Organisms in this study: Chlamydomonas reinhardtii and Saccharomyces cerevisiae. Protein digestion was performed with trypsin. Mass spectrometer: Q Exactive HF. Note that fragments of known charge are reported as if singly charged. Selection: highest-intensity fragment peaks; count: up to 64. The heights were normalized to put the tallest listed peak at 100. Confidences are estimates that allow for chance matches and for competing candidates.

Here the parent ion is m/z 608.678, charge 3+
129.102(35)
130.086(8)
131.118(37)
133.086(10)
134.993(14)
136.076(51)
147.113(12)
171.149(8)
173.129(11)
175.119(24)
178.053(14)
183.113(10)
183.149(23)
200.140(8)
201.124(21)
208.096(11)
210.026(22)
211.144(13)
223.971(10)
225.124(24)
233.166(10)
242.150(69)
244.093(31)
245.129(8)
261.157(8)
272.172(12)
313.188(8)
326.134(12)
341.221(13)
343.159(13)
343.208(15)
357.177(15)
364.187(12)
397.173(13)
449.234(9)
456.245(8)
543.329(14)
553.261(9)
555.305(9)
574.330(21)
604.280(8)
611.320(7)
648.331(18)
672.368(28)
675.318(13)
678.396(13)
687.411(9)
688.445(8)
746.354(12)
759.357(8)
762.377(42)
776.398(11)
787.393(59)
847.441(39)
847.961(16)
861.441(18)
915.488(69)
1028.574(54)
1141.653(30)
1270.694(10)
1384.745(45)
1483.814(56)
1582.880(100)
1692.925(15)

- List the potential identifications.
  LQVVNELLKDETVAPR
Confidence: very high
Other candidates: none in contention

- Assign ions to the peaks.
  y1 175.119
y2 272.172
y3 343.208
y5 543.329
y6 672.368
y7 787.393
y8 915.488
y9 1028.574
y10 1141.653
y11 1270.694
y12 1384.745
y13 1483.814
y14 1582.880
b2 242.150
b3 341.221
y15-H2O 1692.925
b2-NH3 225.124
internal TV-CO 173.129
internal TV-H2O 183.113
internal TV 201.124
internal NE 244.093
internal VVN 313.188
internal VNE 343.159
internal NEL 357.177
internal VNEL 456.245

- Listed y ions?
  y1, y2, y3, y5, y6, y7, y8, y9, y10, y11, y12, y13 and y14.

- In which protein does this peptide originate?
  Elongation factor 3A (YEF3, P16521, Saccharomyces cerevisiae), residues 342 to 357.

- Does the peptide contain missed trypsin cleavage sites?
  1 skipped, after K9.